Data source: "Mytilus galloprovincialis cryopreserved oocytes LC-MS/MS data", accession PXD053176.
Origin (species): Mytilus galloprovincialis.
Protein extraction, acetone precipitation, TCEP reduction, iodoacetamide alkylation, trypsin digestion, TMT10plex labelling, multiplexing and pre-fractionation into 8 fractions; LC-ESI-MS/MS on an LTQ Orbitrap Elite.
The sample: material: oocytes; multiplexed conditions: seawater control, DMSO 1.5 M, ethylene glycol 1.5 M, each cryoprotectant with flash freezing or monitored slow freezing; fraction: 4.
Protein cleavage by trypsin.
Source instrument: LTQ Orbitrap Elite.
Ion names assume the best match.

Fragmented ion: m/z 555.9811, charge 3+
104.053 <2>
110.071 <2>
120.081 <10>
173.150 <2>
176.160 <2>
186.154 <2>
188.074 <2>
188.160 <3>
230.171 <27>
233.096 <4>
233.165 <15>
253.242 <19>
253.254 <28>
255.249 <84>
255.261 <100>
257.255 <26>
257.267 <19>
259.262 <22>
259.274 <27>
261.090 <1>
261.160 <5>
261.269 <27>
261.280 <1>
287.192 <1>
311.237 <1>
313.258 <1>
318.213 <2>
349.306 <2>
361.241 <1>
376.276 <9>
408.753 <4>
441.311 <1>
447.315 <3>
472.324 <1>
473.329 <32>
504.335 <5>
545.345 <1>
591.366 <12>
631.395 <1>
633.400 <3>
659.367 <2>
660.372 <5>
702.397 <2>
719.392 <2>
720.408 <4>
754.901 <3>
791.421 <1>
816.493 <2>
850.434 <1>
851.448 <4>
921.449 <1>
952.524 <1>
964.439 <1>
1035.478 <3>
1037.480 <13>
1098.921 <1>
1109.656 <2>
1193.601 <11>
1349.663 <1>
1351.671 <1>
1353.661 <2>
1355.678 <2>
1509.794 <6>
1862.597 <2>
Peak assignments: y1 +K[+229.1629] 376.276 | y2 +P 473.329 | y4 +MD 719.392 | y5 +M 850.434 | b1 +[+229.1629]-G 287.192 | b4 +GK[+229.1629]D 816.493 | b4^2+ 408.753 | b7 +MMD 1193.601 | immonium M 104.053 | tag ion 230.171
Best candidate: [+229.1629]-GGK[+229.1629]DMMDPK[+229.1629] 0.90
Formula: C63[13C]12H127N14[15N]3O20S2 | Matched intensity: 16% | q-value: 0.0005 | Source protein: Uncharacterized protein (MGAL_10B055462, A0A8B6GZE3) | Residues: 343-351 | Measured neutral mass: 1664.921 Da | Order not fixed by the main ion series: G2-D4, M6-D7